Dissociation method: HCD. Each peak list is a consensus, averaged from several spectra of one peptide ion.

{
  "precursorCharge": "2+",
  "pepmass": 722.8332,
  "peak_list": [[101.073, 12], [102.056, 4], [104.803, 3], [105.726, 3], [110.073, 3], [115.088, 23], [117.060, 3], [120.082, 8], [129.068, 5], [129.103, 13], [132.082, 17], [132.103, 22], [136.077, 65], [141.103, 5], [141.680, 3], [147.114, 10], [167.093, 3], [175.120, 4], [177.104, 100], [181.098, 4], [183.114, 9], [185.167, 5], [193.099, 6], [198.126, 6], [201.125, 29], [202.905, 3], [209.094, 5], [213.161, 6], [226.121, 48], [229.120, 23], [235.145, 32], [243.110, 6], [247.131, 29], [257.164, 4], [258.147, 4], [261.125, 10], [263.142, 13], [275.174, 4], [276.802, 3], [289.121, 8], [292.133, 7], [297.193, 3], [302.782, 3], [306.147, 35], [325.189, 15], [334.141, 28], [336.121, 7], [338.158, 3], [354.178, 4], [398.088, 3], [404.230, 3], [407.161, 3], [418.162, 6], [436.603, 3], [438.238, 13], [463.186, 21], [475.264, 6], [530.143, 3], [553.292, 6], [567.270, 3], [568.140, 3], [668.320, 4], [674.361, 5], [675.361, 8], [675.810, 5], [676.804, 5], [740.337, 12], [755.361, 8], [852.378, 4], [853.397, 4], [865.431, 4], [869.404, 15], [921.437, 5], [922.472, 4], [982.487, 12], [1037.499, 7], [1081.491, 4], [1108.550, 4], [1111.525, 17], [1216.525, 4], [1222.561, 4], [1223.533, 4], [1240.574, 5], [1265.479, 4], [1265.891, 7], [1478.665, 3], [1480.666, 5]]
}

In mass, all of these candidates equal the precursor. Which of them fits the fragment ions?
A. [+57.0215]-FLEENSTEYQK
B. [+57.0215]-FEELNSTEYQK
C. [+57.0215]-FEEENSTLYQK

Selected: B, [+57.0215]-FEELNSTEYQK. b and y ions with a match: 8 for A, 12 for B and 8 for C.

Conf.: 99%
Peaks accounted for:
- immonium Q, 101.073
- immonium E, 102.056
- immonium F, 120.082
- y1-18, 129.103
- immonium Y, 136.077
- y1, 147.114
- a1, 177.104
- y2-18, 257.164
- y2-17, 258.147
- y2, 275.174
- int YQ, 292.133
- a2, 306.147
- b2, 334.141
- y3, 438.238
- b3, 463.186
- y4, 567.270
- y5, 668.320
- y6, 755.361
- y7-17, 852.378
- y7, 869.404
- y8, 982.487
- y9, 1111.525
- y10-18, 1222.561
- y10-17, 1223.533
- y10, 1240.574